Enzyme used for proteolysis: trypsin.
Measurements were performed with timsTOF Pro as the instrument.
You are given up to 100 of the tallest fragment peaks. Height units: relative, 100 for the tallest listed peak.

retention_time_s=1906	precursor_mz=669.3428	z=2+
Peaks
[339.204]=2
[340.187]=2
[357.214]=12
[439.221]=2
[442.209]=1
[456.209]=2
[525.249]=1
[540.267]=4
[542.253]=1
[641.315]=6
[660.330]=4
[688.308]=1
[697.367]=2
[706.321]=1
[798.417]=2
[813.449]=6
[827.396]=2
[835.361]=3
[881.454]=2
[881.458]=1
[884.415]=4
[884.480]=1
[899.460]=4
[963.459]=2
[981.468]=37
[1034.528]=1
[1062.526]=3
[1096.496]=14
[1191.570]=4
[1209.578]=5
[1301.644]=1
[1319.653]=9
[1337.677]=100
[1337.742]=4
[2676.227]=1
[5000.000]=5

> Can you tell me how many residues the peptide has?
The peptide is 11 residues long.

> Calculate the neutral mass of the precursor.
That works out to 1336.671 Da: (m/z − 1.00728) × 2.

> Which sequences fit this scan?
KLDPGWTTYEK 99%

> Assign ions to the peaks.
b3-H2O at 339.20; b3-NH3 at 340.19; b3 at 357.21; y3 at 439.22; PGWT internal at 442.21; y4 at 540.27; y5 at 641.32; p-H2O(2+) at 660.33; b6 at 697.37; PGWTTY internal at 706.32; b7 at 798.42; y6 at 827.40; b8-H2O at 881.45; y7 at 884.42; b8 at 899.46; y8-H2O at 963.46; y8 at 981.47; a9 at 1034.53; b9 at 1062.53; y9 at 1096.50; b10 at 1191.57; y10 at 1209.58; p at 1337.68